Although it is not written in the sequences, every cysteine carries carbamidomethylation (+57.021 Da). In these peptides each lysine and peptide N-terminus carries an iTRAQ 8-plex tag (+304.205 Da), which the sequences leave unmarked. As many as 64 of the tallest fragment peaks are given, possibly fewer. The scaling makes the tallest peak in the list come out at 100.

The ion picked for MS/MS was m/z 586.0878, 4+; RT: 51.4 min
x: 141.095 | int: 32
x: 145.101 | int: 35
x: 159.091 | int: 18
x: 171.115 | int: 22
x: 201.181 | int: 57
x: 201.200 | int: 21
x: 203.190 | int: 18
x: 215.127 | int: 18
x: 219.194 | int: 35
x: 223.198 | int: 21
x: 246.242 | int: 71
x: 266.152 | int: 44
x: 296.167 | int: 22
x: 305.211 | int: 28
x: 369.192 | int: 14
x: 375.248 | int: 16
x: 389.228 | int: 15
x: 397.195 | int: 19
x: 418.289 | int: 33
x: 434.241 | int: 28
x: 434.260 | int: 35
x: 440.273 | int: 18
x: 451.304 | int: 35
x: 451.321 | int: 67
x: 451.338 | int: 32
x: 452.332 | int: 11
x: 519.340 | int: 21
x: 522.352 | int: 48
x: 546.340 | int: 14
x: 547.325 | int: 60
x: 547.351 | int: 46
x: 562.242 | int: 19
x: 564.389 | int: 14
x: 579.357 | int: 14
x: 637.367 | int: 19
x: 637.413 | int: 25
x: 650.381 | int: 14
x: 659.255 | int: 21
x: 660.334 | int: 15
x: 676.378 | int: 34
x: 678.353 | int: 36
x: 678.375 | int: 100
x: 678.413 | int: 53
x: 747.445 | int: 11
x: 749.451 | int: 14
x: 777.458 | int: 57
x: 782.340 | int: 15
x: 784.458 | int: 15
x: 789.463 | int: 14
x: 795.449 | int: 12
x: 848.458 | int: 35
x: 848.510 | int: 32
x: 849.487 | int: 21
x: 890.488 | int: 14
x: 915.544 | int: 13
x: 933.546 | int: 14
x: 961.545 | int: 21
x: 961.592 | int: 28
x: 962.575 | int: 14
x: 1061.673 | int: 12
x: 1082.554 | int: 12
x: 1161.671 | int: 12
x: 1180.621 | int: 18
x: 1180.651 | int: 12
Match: ELMVALVTPPAMFDAK [90%]
Modified residues: only the fixed ones; Elemental formula: C93[13C]14H177N23[15N]2O28S2; Bonds covered: 7 of 15; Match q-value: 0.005; Taxon: Felis catus; Measured neutral mass: 2340.322 Da; Order taken from the database: L2-M3, A5-T8, P9-M12, F13-D14
Fragment assignments:
x: 141.095 | int: 32 | ion: ?
x: 145.101 | int: 35 | ion: ?
x: 159.091 | int: 18 | ion: ?
x: 171.115 | int: 22 | ion: ?
x: 201.181 | int: 57 | ion: ?
x: 201.200 | int: 21 | ion: ?
x: 203.190 | int: 18 | ion: ?
x: 215.127 | int: 18 | ion: ?
x: 219.194 | int: 35 | ion: ?
x: 223.198 | int: 21 | ion: ?
x: 246.242 | int: 71 | ion: ?
x: 266.152 | int: 44 | ion: internal PPA
x: 296.167 | int: 22 | ion: ?
x: 305.211 | int: 28 | ion: intact tag
x: 369.192 | int: 14 | ion: ?
x: 375.248 | int: 16 | ion: ?
x: 389.228 | int: 15 | ion: ?
x: 397.195 | int: 19 | ion: ?
x: 418.289 | int: 33 | ion: ?
x: 434.241 | int: 28 | ion: ?
x: 434.260 | int: 35 | ion: b1
x: 440.273 | int: 18 | ion: ?
x: 451.304 | int: 35 | ion: ?
x: 451.321 | int: 67 | ion: y1
x: 451.338 | int: 32 | ion: ?
x: 452.332 | int: 11 | ion: ?
x: 519.340 | int: 21 | ion: a2
x: 522.352 | int: 48 | ion: y2
x: 546.340 | int: 14 | ion: ?
x: 547.325 | int: 60 | ion: ?
x: 547.351 | int: 46 | ion: ?
x: 562.242 | int: 19 | ion: ?
x: 564.389 | int: 14 | ion: ?
x: 579.357 | int: 14 | ion: ?
x: 637.367 | int: 19 | ion: ?
x: 637.413 | int: 25 | ion: ?
x: 650.381 | int: 14 | ion: a3
x: 659.255 | int: 21 | ion: ?
x: 660.334 | int: 15 | ion: ?
x: 676.378 | int: 34 | ion: ?
x: 678.353 | int: 36 | ion: ?
x: 678.375 | int: 100 | ion: b3
x: 678.413 | int: 53 | ion: ?
x: 747.445 | int: 11 | ion: ?
x: 749.451 | int: 14 | ion: a4
x: 777.458 | int: 57 | ion: b4
x: 782.340 | int: 15 | ion: ?
x: 784.458 | int: 15 | ion: y4
x: 789.463 | int: 14 | ion: ?
x: 795.449 | int: 12 | ion: ?
x: 848.458 | int: 35 | ion: ?
x: 848.510 | int: 32 | ion: ?
x: 849.487 | int: 21 | ion: ?
x: 890.488 | int: 14 | ion: ?
x: 915.544 | int: 13 | ion: ?
x: 933.546 | int: 14 | ion: ?
x: 961.545 | int: 21 | ion: ?
x: 961.592 | int: 28 | ion: ?
x: 962.575 | int: 14 | ion: ?
x: 1061.673 | int: 12 | ion: ?
x: 1082.554 | int: 12 | ion: ?
x: 1161.671 | int: 12 | ion: b8
x: 1180.621 | int: 18 | ion: y8
x: 1180.651 | int: 12 | ion: ?

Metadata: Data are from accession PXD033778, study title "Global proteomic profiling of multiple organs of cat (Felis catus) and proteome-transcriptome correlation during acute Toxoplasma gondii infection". The biological source of the sample is Felis catus. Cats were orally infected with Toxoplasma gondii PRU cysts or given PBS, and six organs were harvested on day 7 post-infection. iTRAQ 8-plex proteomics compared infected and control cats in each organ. Digestion of the proteins employed trypsin. These spectra were measured on TripleTOF 5600.